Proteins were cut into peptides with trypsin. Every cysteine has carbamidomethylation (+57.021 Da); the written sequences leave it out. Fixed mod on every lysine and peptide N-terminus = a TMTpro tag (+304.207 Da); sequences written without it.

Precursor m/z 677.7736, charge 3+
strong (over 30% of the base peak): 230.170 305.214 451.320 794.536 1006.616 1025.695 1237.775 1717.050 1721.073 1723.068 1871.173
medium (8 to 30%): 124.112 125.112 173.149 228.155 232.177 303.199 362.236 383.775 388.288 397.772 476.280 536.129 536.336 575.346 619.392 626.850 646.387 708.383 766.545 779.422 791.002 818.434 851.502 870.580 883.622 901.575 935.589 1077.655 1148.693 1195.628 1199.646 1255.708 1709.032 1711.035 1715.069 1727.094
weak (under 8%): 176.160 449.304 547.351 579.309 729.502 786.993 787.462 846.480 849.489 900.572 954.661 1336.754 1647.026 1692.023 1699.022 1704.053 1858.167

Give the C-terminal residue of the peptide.
That is lysine (K).

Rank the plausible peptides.
GKPDAAKK (high)

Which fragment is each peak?
1025.695 (y4), 1006.616 (b4), 305.214 (intact tag), 794.536 (b2), 451.320 (y1), 1237.775 (y6), 362.236 (b1), 619.392 (y6++), 1148.693 (b6), 883.622 (y2), 766.545 (a2), 791.002 (b7++), 1077.655 (b5), 397.772 (b2++), 787.462 (int. PDAAK), 954.661 (y3)

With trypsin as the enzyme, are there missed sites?
No cut occurred after K7, so the count is 1.

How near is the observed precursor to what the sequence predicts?
The mass error is -0.2 ppm, as the calculated m/z is 677.7738.